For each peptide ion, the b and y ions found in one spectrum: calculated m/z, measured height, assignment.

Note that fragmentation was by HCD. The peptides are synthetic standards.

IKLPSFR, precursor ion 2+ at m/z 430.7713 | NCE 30
175.119: I = 110 (y1)
242.186: I = 180 (b2)
253.640: I = 30 (y4 2+)
270.181: I = 200 (b5 2+)
310.182: I = 20 (y5 2+)
322.187: I = 50 (y2)
355.270: I = 160 (b3)
374.229: I = 70 (y6 2+)
409.219: I = 30 (y3)
506.272: I = 999 (y4)
619.356: I = 819 (y5)
747.451: I = 140 (y6)

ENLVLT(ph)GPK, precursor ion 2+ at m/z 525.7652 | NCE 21
244.093: I = 200 (b2)
244.166: I = 10 (y2)
301.187: I = 100 (y3)
357.177: I = 140 (b3)
404.222: I = 110 (y7 2+)
456.245: I = 60 (b4)
461.244: I = 30 (y8 2+)
482.201: I = 230 (y4)
569.329: I = 10 (b5)
595.285: I = 999 (y5)
694.354: I = 549 (y6)
807.438: I = 260 (y7)
921.481: I = 10 (y8)

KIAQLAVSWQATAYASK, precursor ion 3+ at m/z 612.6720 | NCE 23
147.113: I = 57 (y1)
234.145: I = 86 (y2)
305.182: I = 57 (y3)
313.205: I = 57 (b6 2+)
362.739: I = 29 (b7 2+)
406.255: I = 57 (b8 2+)
420.217: I = 86 (y8 2+)
441.282: I = 57 (b4)
468.245: I = 114 (y4)
499.295: I = 86 (b9 2+)
513.256: I = 143 (y9 2+)
539.282: I = 143 (y5)
554.366: I = 86 (b5)
556.772: I = 57 (y10 2+)
563.324: I = 143 (b10 2+)
598.843: I = 114 (b11 2+)
606.306: I = 371 (y11 2+)
625.403: I = 257 (b6)
640.330: I = 457 (y6)
649.367: I = 29 (b12 2+)
698.367: I = 57 (y13 2+)
711.367: I = 999 (y7)
724.472: I = 428 (b7)
811.504: I = 428 (b8)
839.426: I = 428 (y8)
845.452: I = 57 (b16 2+)
997.583: I = 143 (b9)
1025.505: I = 86 (y9)
1112.537: I = 86 (y10)